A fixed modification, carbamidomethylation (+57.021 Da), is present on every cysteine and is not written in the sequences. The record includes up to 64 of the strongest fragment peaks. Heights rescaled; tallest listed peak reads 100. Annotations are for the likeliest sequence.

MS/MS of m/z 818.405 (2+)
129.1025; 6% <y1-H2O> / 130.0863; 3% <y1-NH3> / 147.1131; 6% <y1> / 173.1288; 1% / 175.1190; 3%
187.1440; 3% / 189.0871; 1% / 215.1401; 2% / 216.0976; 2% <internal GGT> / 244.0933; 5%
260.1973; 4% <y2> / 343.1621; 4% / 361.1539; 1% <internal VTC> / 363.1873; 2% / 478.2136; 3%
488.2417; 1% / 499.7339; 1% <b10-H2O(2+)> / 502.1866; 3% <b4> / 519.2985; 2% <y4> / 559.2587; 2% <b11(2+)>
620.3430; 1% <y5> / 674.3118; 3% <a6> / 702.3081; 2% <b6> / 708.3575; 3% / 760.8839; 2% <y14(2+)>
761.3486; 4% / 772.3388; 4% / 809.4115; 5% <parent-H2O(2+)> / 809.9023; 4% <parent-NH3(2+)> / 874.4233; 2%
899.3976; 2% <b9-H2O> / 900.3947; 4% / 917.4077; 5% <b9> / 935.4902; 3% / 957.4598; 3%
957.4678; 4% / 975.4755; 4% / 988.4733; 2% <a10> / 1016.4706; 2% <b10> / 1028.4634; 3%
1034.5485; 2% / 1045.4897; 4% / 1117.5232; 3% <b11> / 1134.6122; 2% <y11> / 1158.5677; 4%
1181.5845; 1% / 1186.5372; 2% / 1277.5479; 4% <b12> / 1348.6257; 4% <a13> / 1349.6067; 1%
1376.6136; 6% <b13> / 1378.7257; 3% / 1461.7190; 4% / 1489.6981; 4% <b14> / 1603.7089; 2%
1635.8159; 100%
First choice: DRDDSIGGTVTCVIK [99%]
Mods: only the fixed ones
Chemical formula: C66H114N20O26S
Share of listed intensity explained: 30%
Bond coverage: 9 of 14
Order not fixed by the main ion series: R2-D4, S5-I6, G7-T9

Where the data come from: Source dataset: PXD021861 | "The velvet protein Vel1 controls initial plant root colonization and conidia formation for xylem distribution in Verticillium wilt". The sample derives from Verticillium dahliae JR2. Sample details: strain: JR2; material: mycelium; medium: potato dextrose medium; time: 72 h growth; extract: GFP-Trap affinity pull-down. Digestion: trypsin. Analysis was carried out on Q Exactive HF. Charge deconvolution was applied to those fragments whose charge was readable.